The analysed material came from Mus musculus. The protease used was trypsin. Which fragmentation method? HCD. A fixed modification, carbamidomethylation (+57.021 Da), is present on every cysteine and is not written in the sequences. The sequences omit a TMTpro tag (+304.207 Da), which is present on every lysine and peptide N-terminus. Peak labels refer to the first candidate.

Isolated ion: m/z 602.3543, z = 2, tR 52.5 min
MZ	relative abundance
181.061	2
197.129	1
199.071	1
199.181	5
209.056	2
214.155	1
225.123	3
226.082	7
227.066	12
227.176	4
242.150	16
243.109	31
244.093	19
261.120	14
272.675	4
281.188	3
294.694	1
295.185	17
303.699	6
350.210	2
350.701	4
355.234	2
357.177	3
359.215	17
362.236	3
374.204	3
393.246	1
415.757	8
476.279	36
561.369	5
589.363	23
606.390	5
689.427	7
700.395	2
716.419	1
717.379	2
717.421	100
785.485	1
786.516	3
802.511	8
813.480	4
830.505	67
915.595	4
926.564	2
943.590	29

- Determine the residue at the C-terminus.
  Asparagine, i.e. N.

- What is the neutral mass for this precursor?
  From (m/z − 1.00728) × 2 we get 1202.694 Da.

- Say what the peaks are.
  [(199.181, "internal LL-CO"), (214.155, "internal LQ-CO"), (227.176, "internal LL"), (242.150, "internal LQ"), (243.109, "y(2)-H2O"), (244.093, "y(2)-NH3"), (261.120, "y(2)"), (355.234, "internal LQL"), (357.177, "y(3)-NH3"), (362.236, "b(1)"), (374.204, "y(3)"), (476.279, "b(2)"), (561.369, "a(3)"), (589.363, "b(3)"), (689.427, "a(4)"), (700.395, "b(4)-NH3"), (717.421, "b(4)"), (802.511, "a(5)"), (813.480, "b(5)-NH3"), (830.505, "b(5)"), (915.595, "a(6)"), (926.564, "b(6)-NH3"), (943.590, "b(6)")]

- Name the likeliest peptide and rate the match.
  GNLQLLQN, 99%

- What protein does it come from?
  Sorting nexin-6 (Snx6, Q6P8X1), residues 390 to 397.

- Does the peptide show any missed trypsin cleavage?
  There are none.